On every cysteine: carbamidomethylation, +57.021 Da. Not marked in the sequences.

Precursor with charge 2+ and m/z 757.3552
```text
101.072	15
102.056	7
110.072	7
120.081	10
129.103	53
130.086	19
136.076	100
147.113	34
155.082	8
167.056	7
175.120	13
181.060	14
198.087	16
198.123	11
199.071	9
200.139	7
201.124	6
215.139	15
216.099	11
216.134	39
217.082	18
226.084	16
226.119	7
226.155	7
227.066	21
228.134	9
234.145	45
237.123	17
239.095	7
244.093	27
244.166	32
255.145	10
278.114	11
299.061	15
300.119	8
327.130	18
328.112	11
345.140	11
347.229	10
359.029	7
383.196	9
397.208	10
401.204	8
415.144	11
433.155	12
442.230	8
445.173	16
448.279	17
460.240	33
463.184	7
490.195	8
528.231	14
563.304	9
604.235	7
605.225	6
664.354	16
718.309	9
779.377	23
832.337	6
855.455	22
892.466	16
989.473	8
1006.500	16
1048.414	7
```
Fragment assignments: 147.113 -> y1 +K, 234.145 -> y2 +S, 347.229 -> y3 +I, 448.279 -> y4 +T, 563.304 -> y5 +D, 664.354 -> y6 +T, 779.377 -> y7 +D, 892.466 -> y8 +L, 1006.500 -> y9 +N, 244.093 -> b2 +QD, 345.140 -> b3 +T, 129.103 -> y1-H2O, 130.086 -> y1-NH3, 216.134 -> y2-H2O, 989.473 -> y9-NH3, 226.084 -> b2-H2O, 227.066 -> b2-NH3, 327.130 -> b3-H2O, 328.112 -> b3-NH3, 490.195 -> b4-H2O, 604.235 -> b5-H2O, 605.225 -> b5-NH3, 718.309 -> b6-NH3, 1048.414 -> b9-H2O, 101.072 -> a1, 216.099 -> a2, 199.071 -> int. DT-H2O, 200.139 -> int. NL-CO, 201.124 -> int. IS, 215.139 -> int. TI, 217.082 -> int. DT, 228.134 -> int. NL, 278.114 -> int. YN, 433.155 -> int. DTDT, 136.076 -> Imm-Y
Candidate sequences:
1. QDTYNLDTDTISK (0.99)
Mods: none
Theoretical neutral mass: 1512.6944 Da
Cleavages seen: 11 of 12
Protein match: Prolyl 4-hydroxylase subunit alpha-1 (P4HA1, P13674)
Position in protein: 138-150
Organism: Homo sapiens

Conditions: Sample from Homo sapiens. Experimental condition: material: primary macrophages; treatment: uninfected; time: 6 h; extract: phosphopeptide enrichment (iron affinity); method: Q Exactive positive DDA top10 HCD, 110 min gradient. Dissociation method: HCD.